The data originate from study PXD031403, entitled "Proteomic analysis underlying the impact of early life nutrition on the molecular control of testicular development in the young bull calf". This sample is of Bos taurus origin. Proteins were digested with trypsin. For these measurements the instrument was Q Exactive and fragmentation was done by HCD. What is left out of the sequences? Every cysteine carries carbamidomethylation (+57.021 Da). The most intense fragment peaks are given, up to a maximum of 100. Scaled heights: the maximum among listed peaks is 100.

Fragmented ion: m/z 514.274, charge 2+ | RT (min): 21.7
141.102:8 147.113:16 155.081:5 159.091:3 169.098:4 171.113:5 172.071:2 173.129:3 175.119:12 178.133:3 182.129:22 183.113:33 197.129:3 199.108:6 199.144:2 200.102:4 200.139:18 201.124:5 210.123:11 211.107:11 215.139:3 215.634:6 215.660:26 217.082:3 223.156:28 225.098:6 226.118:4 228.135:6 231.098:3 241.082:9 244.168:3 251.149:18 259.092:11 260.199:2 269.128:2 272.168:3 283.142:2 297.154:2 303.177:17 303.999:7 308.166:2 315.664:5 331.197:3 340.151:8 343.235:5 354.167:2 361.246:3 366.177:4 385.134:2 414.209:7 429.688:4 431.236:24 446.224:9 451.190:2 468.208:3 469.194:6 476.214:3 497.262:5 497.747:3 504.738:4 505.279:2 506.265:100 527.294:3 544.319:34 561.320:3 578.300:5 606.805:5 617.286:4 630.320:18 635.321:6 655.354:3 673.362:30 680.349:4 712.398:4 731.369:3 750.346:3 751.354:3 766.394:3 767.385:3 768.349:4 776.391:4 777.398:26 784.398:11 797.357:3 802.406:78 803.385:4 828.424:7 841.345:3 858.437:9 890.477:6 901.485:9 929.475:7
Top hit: HISEAETLK - 0.90
Explained intensity: 14%; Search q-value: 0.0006; From protein: A-kinase anchoring protein 9 (AKAP9, A0A3Q1MK49); Protein's organism: Bos taurus
Ion assignments: 147.113 = y1; 223.156 = a2; 251.149 = b2; 260.199 = y2; 343.235 = y3-H2O; 361.246 = y3; 505.279 = precursor-H2O²⁺; 561.320 = y5; 750.346 = b7-H2O; 768.349 = b7; 777.398 = y7; 890.477 = y8
Probable second peptide in the scan: QVEELQQR (2+, m/z 515.27): 175.119 = y1; 228.135 = b2; 303.177 = y2; 431.236 = y3; 544.319 = y4; 673.362 = y5; 802.406 = y6